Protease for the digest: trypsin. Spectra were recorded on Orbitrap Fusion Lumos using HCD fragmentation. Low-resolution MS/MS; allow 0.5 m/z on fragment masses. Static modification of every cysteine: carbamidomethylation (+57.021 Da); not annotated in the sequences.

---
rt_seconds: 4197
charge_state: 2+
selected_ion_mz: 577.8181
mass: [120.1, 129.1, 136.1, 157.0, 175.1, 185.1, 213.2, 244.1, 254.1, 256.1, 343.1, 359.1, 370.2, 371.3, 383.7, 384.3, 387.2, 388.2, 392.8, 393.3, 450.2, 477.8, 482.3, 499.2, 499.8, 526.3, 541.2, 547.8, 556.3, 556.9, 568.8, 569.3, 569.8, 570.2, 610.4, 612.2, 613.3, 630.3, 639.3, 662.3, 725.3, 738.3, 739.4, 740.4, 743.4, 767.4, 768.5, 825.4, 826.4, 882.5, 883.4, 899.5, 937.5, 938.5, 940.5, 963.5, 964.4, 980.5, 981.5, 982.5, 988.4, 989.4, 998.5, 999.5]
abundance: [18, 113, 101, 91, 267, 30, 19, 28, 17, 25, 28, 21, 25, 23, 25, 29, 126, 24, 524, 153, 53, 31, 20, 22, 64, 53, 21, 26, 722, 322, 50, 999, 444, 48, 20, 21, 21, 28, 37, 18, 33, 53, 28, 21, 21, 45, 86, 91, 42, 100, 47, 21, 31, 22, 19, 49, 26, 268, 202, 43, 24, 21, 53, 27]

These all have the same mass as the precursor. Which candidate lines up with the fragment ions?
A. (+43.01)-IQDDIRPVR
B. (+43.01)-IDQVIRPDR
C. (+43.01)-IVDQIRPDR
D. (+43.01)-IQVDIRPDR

The answer is C. Matched b and y ions: 7 for A, 11 for B, 15 for C and 10 for D.

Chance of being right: 90%
Explained peaks:
175.1,y1+
387.2,y3+
392.8,y6++
899.5,y7+
450.2,y7++
998.5,y8+
499.8,y8++
157.0,b1+
256.1,b2+
499.2,b4+
612.2,b5+
768.5,b6+
980.5,b8+
370.2,y3-NH3+
526.3,y4-NH3+
639.3,y5-NH3+
767.4,y6-NH3+
882.5,y7-NH3+
482.3,b4-NH3+
963.5,b8-NH3+
129.1,a1+
343.1,a3+
568.8,p-H2O++
388.2,y3+ isotope
883.4,y7-NH3+ isotope
964.4,b8-NH3+ isotope
999.5,y8+ isotope